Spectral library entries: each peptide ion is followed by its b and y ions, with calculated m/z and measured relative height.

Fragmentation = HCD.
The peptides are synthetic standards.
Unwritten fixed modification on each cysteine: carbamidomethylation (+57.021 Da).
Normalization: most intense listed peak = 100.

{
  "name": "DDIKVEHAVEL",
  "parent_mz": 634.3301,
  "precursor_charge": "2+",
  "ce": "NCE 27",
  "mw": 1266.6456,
  "mz": [132.102, 231.061, 261.145, 344.145, 360.213, 419.209, 431.250, 454.727, 462.761, 472.240, 504.261, 519.303, 568.309, 568.783, 571.309, 576.817, 697.352, 700.351, 796.420, 837.410, 908.447, 924.515, 1007.516, 1037.599, 1136.558],
  "rel_int": [5, 7, 17, 8, 7, 42, 2, 85, 7, 1, 49, 29, 8, 100, 6, 6, 5, 8, 9, 11, 21, 12, 26, 1, 2],
  "ion": ["y1", "b2", "y2", "b3", "y3", "b7(2+)", "y4", "b8(2+)", "y8(2+)", "b4", "b9(2+)", "y9(2+)", "y5", "b10(2+)", "b5", "y10(2+)", "y6", "b6", "y7", "b7", "b8", "y8", "b9", "y9", "b10"]
}

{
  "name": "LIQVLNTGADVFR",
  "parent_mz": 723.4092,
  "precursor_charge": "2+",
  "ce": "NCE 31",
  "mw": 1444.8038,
  "mz": [175.119, 227.175, 322.187, 355.234, 421.256, 440.220, 454.302, 536.283, 546.296, 567.386, 607.320, 664.341, 765.389, 879.432, 992.516, 1091.584, 1219.643],
  "rel_int": [20, 34, 7, 81, 19, 3, 28, 7, 2, 4, 9, 37, 36, 91, 100, 52, 27],
  "ion": ["y1", "b2", "y2", "b3", "y3", "y8(2+)", "b4", "y4", "y10(2+)", "b5", "y5", "y6", "y7", "y8", "y9", "y10", "y11"]
}

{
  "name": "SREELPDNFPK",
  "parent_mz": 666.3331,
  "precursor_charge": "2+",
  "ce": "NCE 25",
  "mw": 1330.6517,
  "mz": [147.113, 244.140, 244.166, 356.685, 373.183, 391.234, 471.220, 502.226, 505.277, 544.754, 593.280, 615.310, 620.304, 622.817, 712.362, 717.357, 827.389, 830.441, 941.432, 959.483, 1088.501],
  "rel_int": [4, 4, 100, 1, 2, 9, 4, 10, 47, 10, 2, 24, 2, 1, 2, 16, 47, 7, 18, 1, 60],
  "ion": ["y1", "b2", "y2", "b6(2+)", "b3", "y3", "b8(2+)", "b4", "y4", "b9(2+)", "b10(2+)", "b5", "y5", "y10(2+)", "b6", "y6", "b7", "y7", "b8", "y8", "b9"]
}

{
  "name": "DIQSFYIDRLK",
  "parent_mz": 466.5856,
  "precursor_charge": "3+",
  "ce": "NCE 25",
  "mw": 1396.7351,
  "mz": [147.113, 208.653, 229.118, 260.197, 266.166, 322.708, 357.177, 404.240, 416.298, 444.209, 477.774, 521.290, 531.325, 585.319, 641.861, 644.409, 754.341, 807.472, 954.541, 1041.573],
  "rel_int": [3, 1, 16, 3, 1, 2, 3, 7, 6, 1, 7, 43, 10, 100, 1, 11, 1, 10, 5, 2],
  "ion": ["y1", "y3(2+)", "b2", "y2", "y4(2+)", "y5(2+)", "b3", "y6(2+)", "y3", "b4", "y7(2+)", "y8(2+)", "y4", "y9(2+)", "y10(2+)", "y5", "b6", "y6", "y7", "y8"]
}

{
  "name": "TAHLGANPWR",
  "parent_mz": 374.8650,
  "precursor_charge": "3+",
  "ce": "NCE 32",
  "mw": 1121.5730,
  "mz": [173.092, 175.119, 229.629, 240.632, 276.150, 310.151, 333.172, 361.198, 423.235, 458.251, 475.751, 480.257, 551.294, 572.294, 643.331, 665.337, 700.353, 813.437],
  "rel_int": [2, 40, 53, 2, 1, 46, 1, 61, 9, 100, 1, 22, 20, 3, 1, 2, 2, 2],
  "ion": ["b2", "y1", "y3(2+)", "b5(2+)", "b6(2+)", "b3", "b7(2+)", "y2", "b4", "y3", "y8(2+)", "b5", "b6", "y4", "y5", "b7", "y6", "y7"]
}

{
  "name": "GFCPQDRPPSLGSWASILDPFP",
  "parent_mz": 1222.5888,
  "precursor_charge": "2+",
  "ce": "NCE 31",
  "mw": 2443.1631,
  "mz": [116.071, 205.097, 263.139, 360.192, 365.128, 462.181, 475.219, 588.303, 590.239, 628.298, 700.325, 701.387, 705.266, 788.419, 793.364, 828.883, 861.367, 872.399, 928.941, 958.420, 985.483, 1040.529, 1042.997, 1055.473, 1091.523, 1142.505, 1165.057, 1255.589, 1312.610, 1399.642, 1583.810, 1585.722, 1656.759, 1739.911, 1743.791, 1856.875, 1969.959],
  "rel_int": [30, 8, 60, 100, 26, 1, 40, 6, 1, 1, 4, 2, 2, 2, 8, 14, 39, 18, 7, 5, 6, 2, 5, 1, 3, 7, 5, 11, 6, 9, 2, 7, 12, 2, 7, 11, 13],
  "ion": ["y1", "b2", "y2", "y3", "b3", "b4", "y4", "y5", "b5", "b11(2+)", "b13(2+)", "y6", "b6", "y7", "b14(2+)", "b15(2+)", "b7", "b16(2+)", "b17(2+)", "b8", "b18(2+)", "y19(2+)", "b19(2+)", "b9", "b20(2+)", "b10", "b21(2+)", "b11", "b12", "b13", "y15", "b14", "b15", "y16", "b16", "b17", "b18"]
}